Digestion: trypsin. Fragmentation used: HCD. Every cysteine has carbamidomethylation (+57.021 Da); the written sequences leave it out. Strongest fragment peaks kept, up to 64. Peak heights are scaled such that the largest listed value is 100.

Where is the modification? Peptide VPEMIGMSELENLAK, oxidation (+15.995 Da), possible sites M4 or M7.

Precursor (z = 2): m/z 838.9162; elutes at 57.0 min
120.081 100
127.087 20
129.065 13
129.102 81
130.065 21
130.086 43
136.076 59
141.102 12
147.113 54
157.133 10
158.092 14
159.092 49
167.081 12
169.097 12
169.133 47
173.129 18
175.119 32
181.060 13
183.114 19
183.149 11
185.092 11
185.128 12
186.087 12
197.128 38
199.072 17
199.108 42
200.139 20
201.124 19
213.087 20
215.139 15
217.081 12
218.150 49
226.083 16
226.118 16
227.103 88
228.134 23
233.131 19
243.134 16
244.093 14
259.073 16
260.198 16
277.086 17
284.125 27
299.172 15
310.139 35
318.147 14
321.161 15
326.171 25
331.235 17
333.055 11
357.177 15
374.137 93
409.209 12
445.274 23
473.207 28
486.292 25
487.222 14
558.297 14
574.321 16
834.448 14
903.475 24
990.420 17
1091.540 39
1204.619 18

Position of the modification: M4. Written out: VPEM(+15.99)IGMSELENLAK. Ion evidence (b(4) at 473.207, y(10) at 1091.540 and y(11) at 1204.619) fits M4, not M7.

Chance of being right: 0.99
Annotated peaks:
129.102 → y(1)-H2O
130.086 → y(1)-NH3
147.113 → y(1)
169.133 → a(2)
197.128 → b(2)
200.139 → y(2)-H2O
201.124 → y(2)-NH3
218.150 → y(2)
299.172 → internal NLA
318.147 → internal M(+15.99)IG
326.171 → b(3)
331.235 → y(3)
357.177 → internal LEN
374.137 → internal PEM(+15.99)
409.209 → b(4)-CH4SO
445.274 → y(4)
473.207 → b(4)
487.222 → internal PEM(+15.99)I
574.321 → y(5)
903.475 → y(8)
990.420 → b(9)
1091.540 → y(10)
1204.619 → y(11)